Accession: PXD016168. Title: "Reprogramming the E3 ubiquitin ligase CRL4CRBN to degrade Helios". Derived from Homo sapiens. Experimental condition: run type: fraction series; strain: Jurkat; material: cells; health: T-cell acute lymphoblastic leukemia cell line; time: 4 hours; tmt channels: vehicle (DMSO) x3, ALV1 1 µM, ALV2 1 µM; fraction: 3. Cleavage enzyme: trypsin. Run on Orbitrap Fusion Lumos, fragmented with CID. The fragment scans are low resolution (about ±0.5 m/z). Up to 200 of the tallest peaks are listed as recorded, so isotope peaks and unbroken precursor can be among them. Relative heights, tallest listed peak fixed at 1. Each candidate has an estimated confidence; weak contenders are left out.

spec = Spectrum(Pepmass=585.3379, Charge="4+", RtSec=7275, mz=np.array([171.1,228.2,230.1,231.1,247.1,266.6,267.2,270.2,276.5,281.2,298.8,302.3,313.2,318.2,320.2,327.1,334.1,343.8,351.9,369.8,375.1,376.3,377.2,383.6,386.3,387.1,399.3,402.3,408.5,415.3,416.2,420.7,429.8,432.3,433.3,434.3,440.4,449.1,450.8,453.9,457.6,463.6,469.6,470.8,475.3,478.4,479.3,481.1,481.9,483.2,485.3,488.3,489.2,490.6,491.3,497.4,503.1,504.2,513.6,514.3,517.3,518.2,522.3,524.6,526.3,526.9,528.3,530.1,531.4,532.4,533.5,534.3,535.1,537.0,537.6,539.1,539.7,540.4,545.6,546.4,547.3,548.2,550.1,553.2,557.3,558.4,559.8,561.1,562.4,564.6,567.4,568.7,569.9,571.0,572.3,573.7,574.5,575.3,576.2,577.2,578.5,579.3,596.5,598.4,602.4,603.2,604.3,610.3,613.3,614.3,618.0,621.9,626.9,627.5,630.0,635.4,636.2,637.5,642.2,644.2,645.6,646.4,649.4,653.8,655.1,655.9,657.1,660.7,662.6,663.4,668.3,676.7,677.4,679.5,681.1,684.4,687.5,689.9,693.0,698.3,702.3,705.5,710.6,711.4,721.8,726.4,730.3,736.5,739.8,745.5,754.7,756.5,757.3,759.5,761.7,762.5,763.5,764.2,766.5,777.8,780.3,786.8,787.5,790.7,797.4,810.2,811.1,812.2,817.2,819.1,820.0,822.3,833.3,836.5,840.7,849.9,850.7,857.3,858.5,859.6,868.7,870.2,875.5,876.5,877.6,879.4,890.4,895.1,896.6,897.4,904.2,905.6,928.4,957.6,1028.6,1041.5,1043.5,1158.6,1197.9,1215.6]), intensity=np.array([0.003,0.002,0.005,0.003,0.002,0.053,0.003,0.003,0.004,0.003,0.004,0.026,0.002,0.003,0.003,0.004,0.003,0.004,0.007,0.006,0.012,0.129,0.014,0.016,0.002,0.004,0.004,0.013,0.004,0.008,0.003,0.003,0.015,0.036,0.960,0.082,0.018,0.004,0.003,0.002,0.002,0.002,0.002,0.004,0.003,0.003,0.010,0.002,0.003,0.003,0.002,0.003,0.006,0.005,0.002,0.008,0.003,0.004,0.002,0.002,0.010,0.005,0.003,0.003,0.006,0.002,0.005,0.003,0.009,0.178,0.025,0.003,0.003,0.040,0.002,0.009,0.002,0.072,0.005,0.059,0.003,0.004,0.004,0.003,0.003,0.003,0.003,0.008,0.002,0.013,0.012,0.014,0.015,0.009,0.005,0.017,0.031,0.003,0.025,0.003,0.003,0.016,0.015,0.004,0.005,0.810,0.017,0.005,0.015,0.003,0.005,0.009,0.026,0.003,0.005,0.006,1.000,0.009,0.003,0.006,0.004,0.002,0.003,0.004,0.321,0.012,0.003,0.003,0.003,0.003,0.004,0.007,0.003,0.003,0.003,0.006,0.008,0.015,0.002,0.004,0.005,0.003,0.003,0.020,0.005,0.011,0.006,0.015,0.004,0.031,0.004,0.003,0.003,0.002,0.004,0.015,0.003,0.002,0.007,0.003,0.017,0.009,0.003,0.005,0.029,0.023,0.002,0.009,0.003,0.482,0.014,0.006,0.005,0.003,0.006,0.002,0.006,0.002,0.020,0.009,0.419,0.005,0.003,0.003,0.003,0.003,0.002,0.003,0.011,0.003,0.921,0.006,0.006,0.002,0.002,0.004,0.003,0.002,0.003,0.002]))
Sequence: (+229.16)-HANTLITAVHDSFVAVGK(+229.16)
Chance of being right: 0.98
Calculated monoisotopic mass: 2337.3211 Da; Error: +0.6 ppm; Share of listed intensity explained: 67%; Bonds covered: 7 of 17; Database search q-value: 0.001; Protein: Telomere-associated protein RIF1 (RIF1, Q5UIP0); Neutral mass: 2337.322 Da
Identified fragments: y2 (433.3), b15²⁺ (904.2), y4 or b15³⁺ (603.2), b13²⁺ (819.1), b14²⁺ (868.7), b17³⁺ (655.1), y3 (532.4), y1 (376.3), y2 M+1 (434.3), b13³⁺ (546.4), y3²⁺ (266.6), b12²⁺ (745.5), y4²⁺ (302.3), b9²⁺ (576.2), y3 M+1 (533.5), b13-H2O²⁺ (810.2), y1 M+1 (377.2)